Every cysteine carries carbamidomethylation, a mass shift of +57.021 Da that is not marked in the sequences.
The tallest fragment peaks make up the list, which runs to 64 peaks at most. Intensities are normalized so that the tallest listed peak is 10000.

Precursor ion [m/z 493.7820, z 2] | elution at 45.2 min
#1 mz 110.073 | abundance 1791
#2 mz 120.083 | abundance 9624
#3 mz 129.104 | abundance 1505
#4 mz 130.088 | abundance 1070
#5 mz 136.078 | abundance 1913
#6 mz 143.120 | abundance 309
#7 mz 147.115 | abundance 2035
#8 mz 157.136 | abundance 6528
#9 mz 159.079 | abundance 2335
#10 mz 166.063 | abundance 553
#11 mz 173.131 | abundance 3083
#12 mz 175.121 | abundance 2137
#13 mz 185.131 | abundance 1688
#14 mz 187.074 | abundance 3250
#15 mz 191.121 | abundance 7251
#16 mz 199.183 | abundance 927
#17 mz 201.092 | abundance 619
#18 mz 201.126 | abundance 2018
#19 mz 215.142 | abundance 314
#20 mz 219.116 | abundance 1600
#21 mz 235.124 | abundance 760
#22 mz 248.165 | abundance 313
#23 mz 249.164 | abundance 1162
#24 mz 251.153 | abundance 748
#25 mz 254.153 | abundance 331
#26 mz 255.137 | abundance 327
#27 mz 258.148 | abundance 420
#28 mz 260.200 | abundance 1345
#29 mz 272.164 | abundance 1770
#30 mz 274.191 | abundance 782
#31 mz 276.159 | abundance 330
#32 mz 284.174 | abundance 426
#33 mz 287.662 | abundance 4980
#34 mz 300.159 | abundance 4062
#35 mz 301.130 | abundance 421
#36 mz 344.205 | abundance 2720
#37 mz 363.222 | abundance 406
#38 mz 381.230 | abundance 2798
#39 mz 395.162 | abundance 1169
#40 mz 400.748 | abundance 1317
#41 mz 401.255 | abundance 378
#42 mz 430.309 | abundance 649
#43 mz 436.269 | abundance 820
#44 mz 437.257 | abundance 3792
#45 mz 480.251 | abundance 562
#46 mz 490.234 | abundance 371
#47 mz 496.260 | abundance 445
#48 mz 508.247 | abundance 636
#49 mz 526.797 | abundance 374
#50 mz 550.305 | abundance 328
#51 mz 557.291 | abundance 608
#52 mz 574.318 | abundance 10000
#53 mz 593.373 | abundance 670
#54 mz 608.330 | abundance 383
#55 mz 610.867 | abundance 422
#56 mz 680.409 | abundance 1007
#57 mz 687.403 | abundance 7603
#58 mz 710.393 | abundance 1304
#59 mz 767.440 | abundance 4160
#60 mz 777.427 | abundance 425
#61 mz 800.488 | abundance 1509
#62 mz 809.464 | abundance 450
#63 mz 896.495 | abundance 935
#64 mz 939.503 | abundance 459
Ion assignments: 175.12 is y1 +R; 274.19 is y2 +V; 437.26 is y3 +Y; 574.32 is y4 +H; 287.66 is y4^2; 687.40 is y5 +I; 344.21 is y5^2; 800.49 is y6 +I; 400.75 is y6^2; 436.27 is y7^2 +A; 187.07 is b2 +DA; 300.16 is b3 +I; 550.31 is b5 +IH; 557.29 is y4-NH3; 159.08 is a2; 272.16 is a3; 157.14 is internal AI-CO; 185.13 is internal AI; 251.15 is internal IH; 110.07 is immonium H; 136.08 is immonium Y
Best hit: DAIIHYVR, very high, 99%
Modifications: none | Formula: C45H71N13O12 | Calculated monoisotopic mass: 985.5345 Da | Error: +15.1 ppm | Cleavages seen: 7 of 7 | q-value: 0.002 | Neutral mass: 985.549 Da | Termini: one end was not made by the enzyme | Order not shown by the fragments: none

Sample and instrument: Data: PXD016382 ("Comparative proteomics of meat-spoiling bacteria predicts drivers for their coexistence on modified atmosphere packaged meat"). Sample details: material: bacterial cells; medium: meat simulation medium; time: exponential growth phase. Digestion enzyme: trypsin. Fragment spectra were generated by HCD and measured on Q Exactive HF-X.